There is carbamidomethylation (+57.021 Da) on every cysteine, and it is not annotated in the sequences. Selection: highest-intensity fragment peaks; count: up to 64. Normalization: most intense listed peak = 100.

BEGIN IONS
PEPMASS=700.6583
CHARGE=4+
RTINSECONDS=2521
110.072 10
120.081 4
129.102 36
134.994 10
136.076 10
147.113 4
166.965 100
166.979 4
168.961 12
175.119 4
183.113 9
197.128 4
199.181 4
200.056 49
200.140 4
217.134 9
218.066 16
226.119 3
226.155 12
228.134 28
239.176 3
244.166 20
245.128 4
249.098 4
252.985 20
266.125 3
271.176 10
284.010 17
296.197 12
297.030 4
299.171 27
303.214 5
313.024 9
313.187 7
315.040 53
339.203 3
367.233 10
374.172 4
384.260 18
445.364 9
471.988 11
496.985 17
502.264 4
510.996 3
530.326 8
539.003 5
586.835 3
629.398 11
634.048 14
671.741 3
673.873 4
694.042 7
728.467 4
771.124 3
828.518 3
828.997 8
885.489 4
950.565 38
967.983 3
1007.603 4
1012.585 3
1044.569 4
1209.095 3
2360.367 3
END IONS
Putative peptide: ASSSRAGVALPFEKSQLTLKVVSAKPK
Confidence in the match: 0.90
Mods: none
Molecular formula: C125H215N35O37
Error: +0.8 ppm
Matched intensity: 21%
Backbone bonds with an ion: 8 of 26
Protein: NEDD4-like E3 ubiquitin-protein ligase WWP2 (WWP2, O00308)
Taxon: Homo sapiens
Stretches of unproven order: A1-R5, A6-A9, P11-K20, S23-K25
Peak assignments: 120.081 immonium F; 129.102 y1-H2O; 147.113 y1; 226.155 y2-H2O; 244.166 y2; 530.326 y5; 629.398 y6; 634.048 y17^3; 671.741 y18^3; 728.467 y7; 771.124 y22^3; 950.565 y17^2

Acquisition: The sample comes from Homo sapiens. The experiment used HCD for fragmentation.